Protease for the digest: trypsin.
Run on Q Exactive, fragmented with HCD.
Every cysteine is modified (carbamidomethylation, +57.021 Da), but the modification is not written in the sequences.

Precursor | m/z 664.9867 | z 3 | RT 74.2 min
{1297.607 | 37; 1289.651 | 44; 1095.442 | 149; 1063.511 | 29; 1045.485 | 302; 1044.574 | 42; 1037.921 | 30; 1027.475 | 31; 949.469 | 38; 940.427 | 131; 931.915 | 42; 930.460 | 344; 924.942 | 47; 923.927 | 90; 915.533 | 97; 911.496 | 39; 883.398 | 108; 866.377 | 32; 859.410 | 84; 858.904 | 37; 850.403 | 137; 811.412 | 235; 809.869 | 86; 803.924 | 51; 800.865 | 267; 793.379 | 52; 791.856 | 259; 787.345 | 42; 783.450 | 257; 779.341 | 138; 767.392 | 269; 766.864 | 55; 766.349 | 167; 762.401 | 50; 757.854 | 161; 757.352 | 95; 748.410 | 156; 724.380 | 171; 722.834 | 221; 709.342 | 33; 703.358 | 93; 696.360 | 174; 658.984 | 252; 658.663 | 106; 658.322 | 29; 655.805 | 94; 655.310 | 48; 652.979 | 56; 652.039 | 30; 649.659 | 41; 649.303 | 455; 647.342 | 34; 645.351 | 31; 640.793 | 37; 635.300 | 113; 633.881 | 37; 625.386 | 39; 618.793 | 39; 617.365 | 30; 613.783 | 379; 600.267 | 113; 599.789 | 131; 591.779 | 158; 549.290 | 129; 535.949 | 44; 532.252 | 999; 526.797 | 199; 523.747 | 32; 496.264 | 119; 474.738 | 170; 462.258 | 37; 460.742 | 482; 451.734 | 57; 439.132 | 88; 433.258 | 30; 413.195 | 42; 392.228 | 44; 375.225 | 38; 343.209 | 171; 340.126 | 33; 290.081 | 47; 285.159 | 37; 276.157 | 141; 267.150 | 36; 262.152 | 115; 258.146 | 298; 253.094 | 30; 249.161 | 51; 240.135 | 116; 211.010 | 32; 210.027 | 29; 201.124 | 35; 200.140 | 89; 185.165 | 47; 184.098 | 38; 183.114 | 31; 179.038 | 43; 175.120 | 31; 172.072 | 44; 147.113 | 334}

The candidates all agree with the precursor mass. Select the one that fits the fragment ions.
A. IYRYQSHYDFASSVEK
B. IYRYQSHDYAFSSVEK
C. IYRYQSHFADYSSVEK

B, peptide IYRYQSHDYAFSSVEK. Matching the b and y ions to the spectrum gives 21 for A, 27 for B and 19 for C.

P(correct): 99%
Fragment matches: [(532.252, "b8^2"), (649.303, "b10^2"), (613.783, "b9^2"), (930.460, "y8"), (147.113, "y1"), (1045.485, "y9"), (258.146, "y2-H2O"), (767.392, "y7"), (800.865, "b13-H2O^2"), (658.984, "prec-H2O^3"), (811.412, "b6"), (722.834, "b11^2"), (696.360, "y6"), (724.380, "b5"), (474.738, "b7^2"), (766.349, "b12^2"), (757.854, "b12-H2O^2+i"), (591.779, "y10^2"), (276.157, "y2"), (850.403, "b14-H2O^2"), (940.427, "y15^2"), (549.290, "y5"), (635.300, "y11^2"), (757.352, "b12-H2O^2"), (923.927, "b15^2"), (809.869, "b13^2"), (859.410, "b14^2"), (249.161, "a2"), (931.915, "y15-NH3^2"), (375.225, "y3"), (462.258, "y4"), (1297.607, "b10"), (640.793, "b10-NH3^2"), (858.904, "y14^2"), (340.126, "internal-SHD"), (1027.475, "y9-H2O"), (433.258, "b3"), (253.094, "internal-HD"), (1063.511, "b8")]